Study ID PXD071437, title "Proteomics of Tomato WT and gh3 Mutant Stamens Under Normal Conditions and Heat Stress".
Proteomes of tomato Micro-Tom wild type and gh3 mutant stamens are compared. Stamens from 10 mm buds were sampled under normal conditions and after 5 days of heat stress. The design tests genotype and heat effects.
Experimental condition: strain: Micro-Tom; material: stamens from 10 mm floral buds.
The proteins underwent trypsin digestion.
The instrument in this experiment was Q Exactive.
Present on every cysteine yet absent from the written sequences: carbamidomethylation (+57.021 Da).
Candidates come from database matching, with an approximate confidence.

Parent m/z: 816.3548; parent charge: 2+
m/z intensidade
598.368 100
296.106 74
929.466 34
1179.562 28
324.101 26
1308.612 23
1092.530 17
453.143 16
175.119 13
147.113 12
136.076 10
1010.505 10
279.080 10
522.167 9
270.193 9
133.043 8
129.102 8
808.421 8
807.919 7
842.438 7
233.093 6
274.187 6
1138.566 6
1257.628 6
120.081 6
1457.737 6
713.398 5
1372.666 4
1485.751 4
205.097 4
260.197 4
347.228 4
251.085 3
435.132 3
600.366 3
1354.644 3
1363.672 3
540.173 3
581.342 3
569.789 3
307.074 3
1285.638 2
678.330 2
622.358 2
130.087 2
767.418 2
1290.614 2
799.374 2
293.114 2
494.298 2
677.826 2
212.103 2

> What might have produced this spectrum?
{"CYESYSEDPNIVR": "firm, 99%"}

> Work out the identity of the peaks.
598.368 → y5
296.106 → a2
929.466 → y8
1179.562 → y10
324.101 → b2
1308.612 → y11
1092.530 → y9
453.143 → b3
175.119 → y1
136.076 → imm(Y)
522.167 → b4-H2O
133.043 → a1
842.438 → y7
274.187 → y2
713.398 → y6
435.132 → b3-H2O
540.173 → b4
581.342 → y5-NH3
293.114 → internal-YE
212.103 → internal-PN

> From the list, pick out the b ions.
b2, b3 and b4.

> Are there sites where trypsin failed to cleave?
Count: 0.